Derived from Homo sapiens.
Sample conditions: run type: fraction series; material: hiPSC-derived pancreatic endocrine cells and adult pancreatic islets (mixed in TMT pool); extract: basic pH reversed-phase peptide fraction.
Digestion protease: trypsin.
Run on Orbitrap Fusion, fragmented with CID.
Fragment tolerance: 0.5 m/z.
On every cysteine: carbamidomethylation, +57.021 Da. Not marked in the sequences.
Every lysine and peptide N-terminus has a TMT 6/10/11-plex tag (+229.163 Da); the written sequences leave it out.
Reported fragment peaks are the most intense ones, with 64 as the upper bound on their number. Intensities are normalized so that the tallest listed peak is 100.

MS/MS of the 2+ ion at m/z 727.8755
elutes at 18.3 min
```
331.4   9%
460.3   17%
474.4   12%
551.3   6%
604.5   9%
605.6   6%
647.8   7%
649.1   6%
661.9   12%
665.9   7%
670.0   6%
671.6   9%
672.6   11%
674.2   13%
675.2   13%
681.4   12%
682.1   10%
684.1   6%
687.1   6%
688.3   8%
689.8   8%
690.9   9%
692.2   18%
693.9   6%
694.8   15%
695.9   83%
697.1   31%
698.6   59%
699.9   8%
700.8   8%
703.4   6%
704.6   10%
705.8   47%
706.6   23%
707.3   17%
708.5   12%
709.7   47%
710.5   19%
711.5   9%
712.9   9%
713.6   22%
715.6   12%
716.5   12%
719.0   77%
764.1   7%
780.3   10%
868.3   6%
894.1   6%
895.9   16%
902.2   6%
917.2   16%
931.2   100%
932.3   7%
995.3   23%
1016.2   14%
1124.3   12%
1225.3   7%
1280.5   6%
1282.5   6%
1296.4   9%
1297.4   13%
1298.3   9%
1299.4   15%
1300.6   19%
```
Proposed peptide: TETNGGQVTYR
Confidence in the match: 99%
Formula: C58[13C]4H100N17[15N]O22
Theoretical neutral mass: 1453.7364 Da
Precursor mass error: +0.0 ppm
Explained intensity: 18%
Bonds covered: 7 of 10
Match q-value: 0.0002
Source protein: Upstream stimulatory factor 2 (USF2, Q15853)
Location: 70-80
Species: Homo sapiens
Neutral mass: 1453.736 Da
Stretches of unproven order: G5-Q7, T9-Y10
Assigned peaks:
| m/z | ion |
|---|---|
| 460.3 | b2 |
| 649.1 | y5-17 |
| 719.0 | precursor-18^2+ |
| 780.3 | y7 |
| 894.1 | y8 |
| 917.2 | b7 |
| 995.3 | y9 |
| 1016.2 | b8 |
| 1124.3 | y10 |
| 1280.5 | b10 |